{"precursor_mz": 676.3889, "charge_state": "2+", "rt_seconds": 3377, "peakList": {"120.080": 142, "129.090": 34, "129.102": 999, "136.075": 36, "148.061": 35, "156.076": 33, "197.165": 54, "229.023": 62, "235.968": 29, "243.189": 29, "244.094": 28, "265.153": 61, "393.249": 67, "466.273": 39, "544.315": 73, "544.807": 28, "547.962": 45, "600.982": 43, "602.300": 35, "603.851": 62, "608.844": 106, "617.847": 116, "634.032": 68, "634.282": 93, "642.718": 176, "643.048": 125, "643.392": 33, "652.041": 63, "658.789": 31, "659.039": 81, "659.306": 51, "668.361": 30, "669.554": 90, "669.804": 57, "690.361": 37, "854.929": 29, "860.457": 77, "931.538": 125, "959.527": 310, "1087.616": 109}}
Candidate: KRFEELGVKFV [99%]
Modifications: none; Elemental formula: C64H102N16O16; Monoisotopic mass: 1350.7660 Da; Matched intensity: 29%; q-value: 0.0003; Species: Homo sapiens; Order taken from the database: K1-E5, L6-G7
Ion assignments:
b8	959.527
immonium F	120.080
b10²⁺	617.847
b9	1087.616
b10-H2O²⁺	608.844
b7	860.457
b9²⁺	544.315
y3	393.249
y2	265.153
b5	690.361

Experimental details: The sample under study is from Homo sapiens. Sample conditions: material: frontal cortex; clinical group: Alzheimer's disease. Protein digestion was performed with Lys-N. Spectra were recorded on Orbitrap Eclipse using HCD fragmentation.